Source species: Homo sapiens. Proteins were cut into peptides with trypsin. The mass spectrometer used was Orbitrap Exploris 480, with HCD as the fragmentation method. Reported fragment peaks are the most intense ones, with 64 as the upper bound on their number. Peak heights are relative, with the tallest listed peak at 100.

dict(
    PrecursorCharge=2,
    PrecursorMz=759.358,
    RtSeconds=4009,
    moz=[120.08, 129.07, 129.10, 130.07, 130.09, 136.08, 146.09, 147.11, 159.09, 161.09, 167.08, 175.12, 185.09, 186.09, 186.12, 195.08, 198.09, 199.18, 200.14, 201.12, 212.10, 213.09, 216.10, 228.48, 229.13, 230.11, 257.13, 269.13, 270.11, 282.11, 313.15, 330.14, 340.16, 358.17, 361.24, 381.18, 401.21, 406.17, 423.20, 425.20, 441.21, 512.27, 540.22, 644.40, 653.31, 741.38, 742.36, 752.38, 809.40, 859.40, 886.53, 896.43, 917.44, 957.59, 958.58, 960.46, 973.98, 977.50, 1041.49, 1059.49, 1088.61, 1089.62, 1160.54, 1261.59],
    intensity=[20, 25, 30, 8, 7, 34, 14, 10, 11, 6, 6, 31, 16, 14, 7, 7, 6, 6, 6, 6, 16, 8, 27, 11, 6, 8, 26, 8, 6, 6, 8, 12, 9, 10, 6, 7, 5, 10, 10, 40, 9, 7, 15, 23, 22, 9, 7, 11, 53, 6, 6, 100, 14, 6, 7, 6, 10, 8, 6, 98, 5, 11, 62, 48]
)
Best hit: AGQTTYSGVIDCFR
P(correct): 99%
Chemical formula: C65H100N18O22S | Calculated mass: 1516.6980 Da | Bonds covered: 11 of 13 | Neutral mass: 1516.701 Da | Stretches of unproven order: A1-G2, C12-F13
Ions assigned:
imm F: 120.08
b2: 129.07
imm Y: 136.08
y1: 175.12
internal-GQ: 186.09
internal-QT-H2O: 212.10
a3: 229.13
internal-QT: 230.11
b3: 257.13
b4-H2O: 340.16
b4: 358.17
y3: 425.20
b5-H2O: 441.21
y4: 540.22
y5: 653.31
y6: 752.38
y7: 809.40
y8: 896.43
y9: 1059.49
y10: 1160.54
y11: 1261.59